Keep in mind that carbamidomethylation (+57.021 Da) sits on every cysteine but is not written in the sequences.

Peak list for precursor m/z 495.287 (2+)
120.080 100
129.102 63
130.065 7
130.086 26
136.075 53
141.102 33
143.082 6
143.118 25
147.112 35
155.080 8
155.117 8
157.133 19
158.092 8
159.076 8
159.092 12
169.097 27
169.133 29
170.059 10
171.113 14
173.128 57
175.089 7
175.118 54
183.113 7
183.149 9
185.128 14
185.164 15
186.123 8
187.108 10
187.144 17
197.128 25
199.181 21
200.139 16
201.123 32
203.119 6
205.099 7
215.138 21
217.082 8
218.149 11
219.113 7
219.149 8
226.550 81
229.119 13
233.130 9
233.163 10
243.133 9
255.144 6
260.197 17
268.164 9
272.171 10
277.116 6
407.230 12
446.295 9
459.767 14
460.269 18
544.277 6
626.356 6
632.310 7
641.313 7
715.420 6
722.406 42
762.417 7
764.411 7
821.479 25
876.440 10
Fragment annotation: imm(F) (120.080); y1-H2O+ (129.102); y6+ (722.406); y1+ (147.112); a2+ (141.102); b2+ (169.097); y1-NH3+ (130.086); y7+ (821.479); y4-NH3++ (215.138); y2+ (260.197); y8++ (459.767); y4+ (446.295); b3+ (268.164); b5+ (544.277)
Putative peptide: APVFESVIK
Estimated probability: 99%
PTMs: none; Formula: C47H76N10O13; Monoisotopic mass: 988.5593 Da; Share of listed intensity explained: 36%; Bonds covered: 6 of 8; Measured neutral mass: 988.559 Da

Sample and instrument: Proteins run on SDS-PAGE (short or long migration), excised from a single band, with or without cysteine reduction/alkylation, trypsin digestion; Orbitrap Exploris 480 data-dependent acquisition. Digestion protease: trypsin. Instrument | Orbitrap Exploris 480.